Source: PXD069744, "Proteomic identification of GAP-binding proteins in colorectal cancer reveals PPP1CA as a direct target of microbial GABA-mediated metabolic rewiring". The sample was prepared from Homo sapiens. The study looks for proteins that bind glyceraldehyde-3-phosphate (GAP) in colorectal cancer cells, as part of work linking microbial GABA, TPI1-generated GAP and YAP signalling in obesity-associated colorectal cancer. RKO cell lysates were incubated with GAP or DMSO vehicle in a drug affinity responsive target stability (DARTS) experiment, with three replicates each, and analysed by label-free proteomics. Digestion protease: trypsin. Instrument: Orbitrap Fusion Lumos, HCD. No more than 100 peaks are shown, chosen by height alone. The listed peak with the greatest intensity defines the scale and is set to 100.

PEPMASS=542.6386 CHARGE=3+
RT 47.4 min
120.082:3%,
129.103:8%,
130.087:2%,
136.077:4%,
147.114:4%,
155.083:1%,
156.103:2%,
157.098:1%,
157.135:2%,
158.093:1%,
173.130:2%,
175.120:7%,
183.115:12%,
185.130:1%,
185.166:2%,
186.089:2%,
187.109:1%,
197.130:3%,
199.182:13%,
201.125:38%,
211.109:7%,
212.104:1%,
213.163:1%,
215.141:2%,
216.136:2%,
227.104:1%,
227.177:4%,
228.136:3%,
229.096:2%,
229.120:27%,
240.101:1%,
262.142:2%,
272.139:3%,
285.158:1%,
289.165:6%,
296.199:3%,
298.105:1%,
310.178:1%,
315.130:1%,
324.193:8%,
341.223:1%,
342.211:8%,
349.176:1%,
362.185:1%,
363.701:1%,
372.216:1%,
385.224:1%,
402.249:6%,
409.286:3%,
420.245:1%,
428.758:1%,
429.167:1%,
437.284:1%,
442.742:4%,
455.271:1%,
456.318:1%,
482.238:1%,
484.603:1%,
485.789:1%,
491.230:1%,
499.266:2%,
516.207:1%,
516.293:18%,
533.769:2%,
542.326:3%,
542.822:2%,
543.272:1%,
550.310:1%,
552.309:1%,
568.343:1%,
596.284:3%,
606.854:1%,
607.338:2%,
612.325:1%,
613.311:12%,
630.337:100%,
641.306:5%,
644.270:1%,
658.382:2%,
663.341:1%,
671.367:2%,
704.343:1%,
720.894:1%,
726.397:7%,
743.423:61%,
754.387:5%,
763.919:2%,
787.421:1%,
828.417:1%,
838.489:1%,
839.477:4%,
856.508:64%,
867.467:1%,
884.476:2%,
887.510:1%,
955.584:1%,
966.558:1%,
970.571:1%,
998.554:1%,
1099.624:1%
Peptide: VGQEIEVRPGIVSKD
Est. probability: 0.85
Runners-up: something else 0.15
Modifications: none | Elemental formula: C70H120N20O24 | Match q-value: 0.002 | Protein match: Eukaryotic translation initiation factor 2 subunit 3 (EIF2S3, P41091) | Protein positions: 290-304 | Measured neutral mass: 1624.894 Da | Peptide ends: one end was not made by the enzyme
Annotated peaks: a(2) 129.103 | b(2) 157.098 | y(2) 262.142 | b(3) 285.158 | y(3) 349.176 | y(9)^2 485.789 | y(10)^2 550.310 | y(11)^2 606.854 | y(12)^2 671.367 | y(13)-H2O^2 726.397 | y(14)^2 763.919 | y(9) 970.571 | y(10) 1099.624